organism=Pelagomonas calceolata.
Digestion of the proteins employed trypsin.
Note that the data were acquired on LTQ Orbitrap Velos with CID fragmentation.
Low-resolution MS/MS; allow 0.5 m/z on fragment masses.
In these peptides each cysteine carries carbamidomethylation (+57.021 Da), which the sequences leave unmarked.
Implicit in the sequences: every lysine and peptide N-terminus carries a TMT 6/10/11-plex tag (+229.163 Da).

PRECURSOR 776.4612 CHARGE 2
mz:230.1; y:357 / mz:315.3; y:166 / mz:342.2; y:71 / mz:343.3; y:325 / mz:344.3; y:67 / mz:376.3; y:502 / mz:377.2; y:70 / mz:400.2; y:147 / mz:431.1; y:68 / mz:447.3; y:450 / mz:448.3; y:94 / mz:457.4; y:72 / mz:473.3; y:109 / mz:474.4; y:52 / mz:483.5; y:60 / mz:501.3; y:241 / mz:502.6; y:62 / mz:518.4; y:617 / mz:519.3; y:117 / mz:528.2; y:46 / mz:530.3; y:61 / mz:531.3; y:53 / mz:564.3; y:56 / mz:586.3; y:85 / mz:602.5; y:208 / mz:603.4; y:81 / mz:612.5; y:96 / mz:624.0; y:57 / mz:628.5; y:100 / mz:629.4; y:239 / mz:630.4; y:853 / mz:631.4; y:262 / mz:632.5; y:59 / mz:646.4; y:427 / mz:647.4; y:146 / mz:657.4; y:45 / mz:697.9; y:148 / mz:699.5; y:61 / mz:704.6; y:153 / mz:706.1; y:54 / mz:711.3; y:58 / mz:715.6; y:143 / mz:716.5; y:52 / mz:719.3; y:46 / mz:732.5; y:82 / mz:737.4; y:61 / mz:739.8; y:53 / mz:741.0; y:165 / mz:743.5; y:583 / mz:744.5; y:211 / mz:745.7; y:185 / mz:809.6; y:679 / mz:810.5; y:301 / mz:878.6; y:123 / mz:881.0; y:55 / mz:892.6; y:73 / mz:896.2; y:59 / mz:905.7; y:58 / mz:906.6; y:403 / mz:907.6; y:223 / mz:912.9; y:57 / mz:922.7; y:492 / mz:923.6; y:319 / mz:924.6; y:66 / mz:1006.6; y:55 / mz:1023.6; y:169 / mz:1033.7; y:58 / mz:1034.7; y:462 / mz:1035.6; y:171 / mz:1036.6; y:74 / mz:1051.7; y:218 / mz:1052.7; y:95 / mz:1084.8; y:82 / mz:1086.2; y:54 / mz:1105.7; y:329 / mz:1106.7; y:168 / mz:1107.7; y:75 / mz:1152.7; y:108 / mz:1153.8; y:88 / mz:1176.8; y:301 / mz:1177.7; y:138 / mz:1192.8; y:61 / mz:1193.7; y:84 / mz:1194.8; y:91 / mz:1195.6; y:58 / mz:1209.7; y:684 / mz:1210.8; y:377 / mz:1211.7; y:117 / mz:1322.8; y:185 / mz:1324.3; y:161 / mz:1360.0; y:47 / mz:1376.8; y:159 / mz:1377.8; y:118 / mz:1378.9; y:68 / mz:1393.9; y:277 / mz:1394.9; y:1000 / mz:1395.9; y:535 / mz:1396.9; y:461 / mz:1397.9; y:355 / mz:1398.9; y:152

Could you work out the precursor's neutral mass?
Mass (neutral) 1550.908 Da, computed as (m/z − 1.00728) × 2.

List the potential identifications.
IGTELYQAAK
Confidence in the match: secure
Other possibilities: none

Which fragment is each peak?
a1 (315.3), b1 (343.3), y1 (376.3), y1 iso1 (377.2), b2 (400.2), y2 (447.3), y2 iso1 (448.3), a3 (473.3), b3-H2O (483.5), b3 (501.3), y3 (518.4), y3 iso1 (519.3), a4 (602.5), b4-H2O (612.5), y4-H2O (628.5), y4-NH3 (629.4), b4 (630.4), b4 iso1 (631.4), y4 (646.4), y4 iso1 (647.4), b5 (743.5), b5 iso1 (744.5), y5 (809.6), y5 iso1 (810.5), a6 (878.6), y6-NH3 (905.7), b6 (906.6), b6 iso1 (907.6), y6 (922.7), y6 iso1 (923.6), a7 (1006.6), y7-H2O (1033.7), b7 (1034.7), b7 iso1 (1035.6), y7 (1051.7), y7 iso1 (1052.7), b8 (1105.7), b8 iso1 (1106.7), y8 (1152.7), y8 iso1 (1153.8), b9 (1176.8), b9 iso1 (1177.7), y9 (1209.7), y9 iso1 (1210.8)

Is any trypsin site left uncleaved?
No missed cleavages.

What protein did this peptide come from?
magnesium chelatase (PCAL00307_LOCUS4578, A0A7S3ZNS4), residues 66 to 75.

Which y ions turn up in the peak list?
y1, y2, y3, y4, y5, y6, y7, y8 and y9.